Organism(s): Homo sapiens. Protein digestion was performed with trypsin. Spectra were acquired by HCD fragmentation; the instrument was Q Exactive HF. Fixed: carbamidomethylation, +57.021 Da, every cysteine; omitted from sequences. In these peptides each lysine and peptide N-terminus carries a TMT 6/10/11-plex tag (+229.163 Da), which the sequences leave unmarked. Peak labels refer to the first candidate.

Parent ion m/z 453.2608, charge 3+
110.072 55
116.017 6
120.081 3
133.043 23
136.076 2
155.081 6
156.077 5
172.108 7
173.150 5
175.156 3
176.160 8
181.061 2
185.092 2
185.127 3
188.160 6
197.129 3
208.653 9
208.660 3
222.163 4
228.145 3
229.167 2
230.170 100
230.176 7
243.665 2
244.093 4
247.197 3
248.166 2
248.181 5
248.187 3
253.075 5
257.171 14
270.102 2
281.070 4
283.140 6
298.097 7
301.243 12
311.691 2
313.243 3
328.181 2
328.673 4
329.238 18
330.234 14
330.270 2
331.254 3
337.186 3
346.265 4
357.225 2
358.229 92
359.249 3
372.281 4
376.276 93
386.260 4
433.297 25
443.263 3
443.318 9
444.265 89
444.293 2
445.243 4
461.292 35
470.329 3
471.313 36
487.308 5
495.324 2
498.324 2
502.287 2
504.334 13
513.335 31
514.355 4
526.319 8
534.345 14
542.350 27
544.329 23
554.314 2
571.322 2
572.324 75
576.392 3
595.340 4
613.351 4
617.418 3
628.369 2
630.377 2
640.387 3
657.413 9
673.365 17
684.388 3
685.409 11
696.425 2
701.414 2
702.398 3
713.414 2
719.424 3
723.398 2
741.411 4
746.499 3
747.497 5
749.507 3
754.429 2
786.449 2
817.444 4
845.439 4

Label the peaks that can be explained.
  376.276 y1
  513.335 y2
  257.171 y2(2+)
  673.365 y3
  337.186 y3(2+)
  786.449 y4
  329.238 b1
  444.265 b2
  572.324 b3
  685.409 b4
  845.439 b5
  359.249 y1-NH3
  495.324 y2-H2O
  328.673 y3-NH3(2+)
  554.314 b3-H2O
  301.243 a1
  544.329 a3
  657.413 a4
  817.444 a5
  244.093 int. DQ
  270.102 int. CH-CO
  298.097 int. CH
  110.072 imm H
  133.043 imm C(cam)
  230.170 tag ion

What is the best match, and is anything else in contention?
VDQICHK
Certainty: 99%
Likely interfering peptide: QPASQLQK, 3+, precursor 453.28. Ions: y2 504.334, b3 526.319, b4 613.351, y3 617.418, b5 741.411